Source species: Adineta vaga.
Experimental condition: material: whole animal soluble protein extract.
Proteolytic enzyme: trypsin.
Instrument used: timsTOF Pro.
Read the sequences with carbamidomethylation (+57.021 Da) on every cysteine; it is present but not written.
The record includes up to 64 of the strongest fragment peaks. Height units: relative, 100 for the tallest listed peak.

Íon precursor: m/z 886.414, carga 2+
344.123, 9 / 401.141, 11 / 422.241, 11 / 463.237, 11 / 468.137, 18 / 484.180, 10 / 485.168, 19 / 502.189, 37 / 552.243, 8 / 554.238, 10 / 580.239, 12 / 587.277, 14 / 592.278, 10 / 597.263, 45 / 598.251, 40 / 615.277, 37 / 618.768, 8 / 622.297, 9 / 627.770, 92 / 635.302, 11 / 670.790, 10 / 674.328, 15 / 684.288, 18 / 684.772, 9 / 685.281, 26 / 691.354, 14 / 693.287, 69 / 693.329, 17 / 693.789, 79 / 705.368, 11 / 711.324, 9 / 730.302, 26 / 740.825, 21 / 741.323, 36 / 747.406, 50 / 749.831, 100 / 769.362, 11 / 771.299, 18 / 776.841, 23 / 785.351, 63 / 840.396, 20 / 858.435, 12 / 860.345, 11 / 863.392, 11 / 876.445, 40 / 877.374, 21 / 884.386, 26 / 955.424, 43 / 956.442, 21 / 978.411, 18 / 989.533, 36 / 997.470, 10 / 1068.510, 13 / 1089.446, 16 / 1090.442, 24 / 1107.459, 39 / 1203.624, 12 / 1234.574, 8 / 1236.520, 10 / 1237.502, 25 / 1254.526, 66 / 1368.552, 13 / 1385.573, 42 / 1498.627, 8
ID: DNNGTIDFTEFMLAIA (0.99)
Chemical formula: C78H118N18O27S
Bonds covered: 11 of 15
Cleavage: one end was not made by the enzyme
Peak labels: 344.123 b3, 401.141 b4, 502.189 b5, 615.277 b6, 730.302 b7, 877.374 b8, 978.411 b9, 1107.459 b10, 1254.526 b11, 1385.573 b12, 1498.627 b13, 484.180 b5-H2O, 485.168 b5-NH3, 597.263 b6-H2O, 598.251 b6-NH3, 860.345 b8-NH3, 1089.446 b10-H2O, 1090.442 b10-NH3, 1236.520 b11-H2O, 1237.502 b11-NH3, 1368.552 b12-NH3, 587.277 a6, 463.237 internal FMLA